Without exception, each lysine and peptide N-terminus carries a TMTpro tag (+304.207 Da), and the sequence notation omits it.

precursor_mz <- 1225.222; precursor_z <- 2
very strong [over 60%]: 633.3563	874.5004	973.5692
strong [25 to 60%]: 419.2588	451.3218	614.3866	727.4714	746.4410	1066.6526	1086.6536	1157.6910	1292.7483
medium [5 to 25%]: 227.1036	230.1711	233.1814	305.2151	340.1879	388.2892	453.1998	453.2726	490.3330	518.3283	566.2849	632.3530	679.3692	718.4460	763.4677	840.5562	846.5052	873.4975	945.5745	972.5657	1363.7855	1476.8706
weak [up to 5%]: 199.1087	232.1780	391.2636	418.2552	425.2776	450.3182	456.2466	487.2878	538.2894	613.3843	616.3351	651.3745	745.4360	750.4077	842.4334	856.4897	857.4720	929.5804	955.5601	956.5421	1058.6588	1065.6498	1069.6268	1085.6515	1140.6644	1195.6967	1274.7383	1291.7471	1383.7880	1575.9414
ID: NVDLQVLAPEPELLYK
Estimated probability: 99%
Monoisotopic mass: 2448.4125 Da
Share of listed intensity explained: 89%
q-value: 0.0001
Neutral mass: 2448.429 Da
Assignments: 199.11 (PE-28 internal), 227.10 (PE internal), 305.22 (whole tag), 340.19 (PEL internal), 391.26 (a1), 419.26 (b1), 451.32 (y1), 453.20 (PEPE internal), 453.27 (PELL internal), 456.25 (VDLQ internal), 490.33 (a2), 518.33 (b2), 566.28 (PEPEL internal), 614.39 (y2), 616.34 (b3-17), 633.36 (b3), 679.37 (PEPELL internal), 718.45 (a4), 727.47 (y3), 746.44 (b4), 840.56 (y4), 846.51 (a5), 856.49 (b5-18), 857.47 (b5-17), 874.50 (b5), 945.57 (a6), 955.56 (b6-18), 956.54 (b6-17), 973.57 (b6), 1058.66 (a7), 1066.65 (y6), 1069.63 (b7-17), 1086.65 (b7), 1140.66 (b8-17), 1157.69 (b8), 1195.70 (y7), 1274.74 (y8-18), 1292.75 (y8), 1363.79 (y9), 1383.79 (b10), 1476.87 (y10), 1575.94 (y11)

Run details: This sample is of Mus musculus origin. Sample conditions: run type: fraction series; material: liver; fraction: 48. Proteins were digested with trypsin. These are HCD spectra acquired on Orbitrap Exploris 480.